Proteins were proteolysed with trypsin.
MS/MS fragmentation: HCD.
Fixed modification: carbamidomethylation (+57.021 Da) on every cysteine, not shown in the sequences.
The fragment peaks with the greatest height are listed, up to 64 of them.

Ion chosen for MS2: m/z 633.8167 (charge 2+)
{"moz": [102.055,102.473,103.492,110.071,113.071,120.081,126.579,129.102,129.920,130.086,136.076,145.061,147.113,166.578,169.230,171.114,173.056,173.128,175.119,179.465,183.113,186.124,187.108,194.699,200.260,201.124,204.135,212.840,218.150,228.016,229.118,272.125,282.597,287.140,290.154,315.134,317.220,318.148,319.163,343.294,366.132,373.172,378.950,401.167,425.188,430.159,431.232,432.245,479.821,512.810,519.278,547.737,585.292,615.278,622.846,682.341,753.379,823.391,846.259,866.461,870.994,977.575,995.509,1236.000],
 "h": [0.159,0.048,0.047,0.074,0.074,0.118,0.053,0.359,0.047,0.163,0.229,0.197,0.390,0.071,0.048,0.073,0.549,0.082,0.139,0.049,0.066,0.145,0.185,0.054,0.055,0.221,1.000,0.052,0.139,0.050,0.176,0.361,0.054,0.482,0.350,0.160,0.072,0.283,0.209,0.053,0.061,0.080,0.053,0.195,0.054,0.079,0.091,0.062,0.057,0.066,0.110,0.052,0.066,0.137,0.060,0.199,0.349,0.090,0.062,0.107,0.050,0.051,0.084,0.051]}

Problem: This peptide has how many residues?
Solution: It contains 11 residues.

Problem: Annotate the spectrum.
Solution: 173.056 = b(1) | 147.113 = y(1) | 272.125 = b(2) | 129.102 = y(1)-18 | 753.379 = y(7) | 136.076 = imm(Y) | 201.124 = y(2)-17 | 682.341 = y(6) | 145.061 = a(1) | 401.167 = b(3) | 130.086 = y(1)-17 | 102.055 = imm(E) | 218.150 = y(2) | 519.278 = y(5) | 866.461 = y(8) | 995.509 = y(9) | 373.172 = a(3) | 317.220 = y(3) | 585.292 = b(5) | 432.245 = y(4) | 366.132 = internal YSD

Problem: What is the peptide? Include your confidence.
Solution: (carb)-EVEIAYSDVAK
Probability correct: 0.99
Close rivals: n/a